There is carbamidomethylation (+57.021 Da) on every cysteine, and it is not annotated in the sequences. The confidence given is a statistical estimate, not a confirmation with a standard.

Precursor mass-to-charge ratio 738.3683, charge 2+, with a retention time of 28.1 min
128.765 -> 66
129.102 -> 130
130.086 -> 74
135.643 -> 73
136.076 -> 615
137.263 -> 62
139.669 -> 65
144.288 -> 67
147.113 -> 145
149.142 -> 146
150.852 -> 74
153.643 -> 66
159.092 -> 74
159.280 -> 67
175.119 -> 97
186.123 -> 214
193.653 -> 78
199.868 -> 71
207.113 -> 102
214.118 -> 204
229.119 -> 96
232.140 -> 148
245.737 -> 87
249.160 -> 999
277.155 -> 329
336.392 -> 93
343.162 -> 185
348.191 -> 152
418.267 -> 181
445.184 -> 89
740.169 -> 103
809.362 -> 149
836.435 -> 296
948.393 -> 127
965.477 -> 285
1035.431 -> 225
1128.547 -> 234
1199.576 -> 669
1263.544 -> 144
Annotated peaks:
y1 +K	147.11
y4 +TGI	418.27
y8	836.44
y9 +E	965.48
y10 +Y	1128.55
y11 +A	1199.58
b2 +YI	277.16
b3 +A	348.19
y1-H2O	129.10
y1-NH3	130.09
a2	249.16
Imm-Y	136.08
Best match: YIAYETSTETGIK
Confidence: 99%
Other candidates: nothing close
Modifications: none; Formula: C66H102N14O24; Monoisotopic mass: 1474.7191 Da; Mass error: +2.0 ppm; Bonds covered: 6 of 12; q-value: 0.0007; Measured neutral mass: 1474.722 Da; Residues the ladder does not order: Y1-I2, T6-E9, T10-I12
Further peaks fit a co-eluting peptide: NVEVSGPYM[Oxidation]HDGR (2+, m/z 738.83): y1 175.12, b2 214.12, y2 232.14, b3 343.16, y8 948.39, y9 1035.43, y11 1263.54

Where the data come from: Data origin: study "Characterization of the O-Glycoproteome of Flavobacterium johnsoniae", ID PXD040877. This one is from Flavobacterium johnsoniae UW101. Sample details: strain: UW101; extract: SDS-PAGE gel bands, trypsin digest. Digestion was done with trypsin. Source instrument: Orbitrap Fusion Lumos.